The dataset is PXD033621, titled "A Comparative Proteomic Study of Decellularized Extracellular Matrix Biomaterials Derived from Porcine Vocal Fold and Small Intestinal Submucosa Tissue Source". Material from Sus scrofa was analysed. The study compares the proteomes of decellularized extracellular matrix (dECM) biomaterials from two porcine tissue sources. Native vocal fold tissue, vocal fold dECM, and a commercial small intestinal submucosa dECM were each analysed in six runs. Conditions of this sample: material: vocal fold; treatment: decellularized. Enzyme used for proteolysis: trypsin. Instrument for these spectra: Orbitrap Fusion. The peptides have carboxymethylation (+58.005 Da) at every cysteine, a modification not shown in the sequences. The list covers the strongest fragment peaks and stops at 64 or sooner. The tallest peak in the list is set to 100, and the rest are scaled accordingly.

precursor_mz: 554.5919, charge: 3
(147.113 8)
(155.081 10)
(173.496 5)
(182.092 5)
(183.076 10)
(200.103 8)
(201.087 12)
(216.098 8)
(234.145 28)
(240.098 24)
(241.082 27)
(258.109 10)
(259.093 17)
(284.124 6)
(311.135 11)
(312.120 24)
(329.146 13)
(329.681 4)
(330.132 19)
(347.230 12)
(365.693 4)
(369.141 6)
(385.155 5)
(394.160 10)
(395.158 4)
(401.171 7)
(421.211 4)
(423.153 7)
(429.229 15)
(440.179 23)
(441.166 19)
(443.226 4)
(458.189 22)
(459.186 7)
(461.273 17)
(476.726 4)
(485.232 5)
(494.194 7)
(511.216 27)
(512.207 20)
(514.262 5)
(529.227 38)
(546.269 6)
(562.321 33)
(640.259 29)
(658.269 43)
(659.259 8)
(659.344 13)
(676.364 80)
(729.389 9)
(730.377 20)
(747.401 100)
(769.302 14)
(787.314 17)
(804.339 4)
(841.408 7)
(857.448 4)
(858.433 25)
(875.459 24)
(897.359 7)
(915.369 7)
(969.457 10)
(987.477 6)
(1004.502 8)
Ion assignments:
mz,ion
147.113,y1 +K
234.145,y2 +S
347.230,y3 +L
461.273,y4 +N
562.321,y5 +T
676.364,y6 +N
747.401,y7 +A
875.459,y8 +Q
1004.502,y9 +E
200.103,b2 +QA
329.146,b3 +E
458.189,b4 +E
529.227,b5 +A
658.269,b6 +E
787.314,b7 +E
915.369,b8 +Q
659.344,y6-NH3
329.681,y6-H2O^2+
729.389,y7-H2O
730.377,y7-NH3
365.693,y7-NH3^2+
857.448,y8-H2O
858.433,y8-NH3
429.229,y8-H2O^2+
987.477,y9-NH3
182.092,b2-H2O
183.076,b2-NH3
311.135,b3-H2O
312.120,b3-NH3
440.179,b4-H2O
441.166,b4-NH3
511.216,b5-H2O
640.259,b6-H2O
769.302,b7-H2O
897.359,b8-H2O
201.087,int AE
216.098,int NT
240.098,int EQ-H2O
241.082,int EE-H2O
258.109,int EQ
259.093,int EE
330.132,int AEE
443.226,int NTNL
Rank 1: QAEEAEEQANTNLSK
Certainty: very strong, 99%
Intensity explained: 85%
Backbone bonds with an ion: 13 of 14
Measured neutral mass: 1660.754 Da
Order not fixed by the main ion series: Q1-A2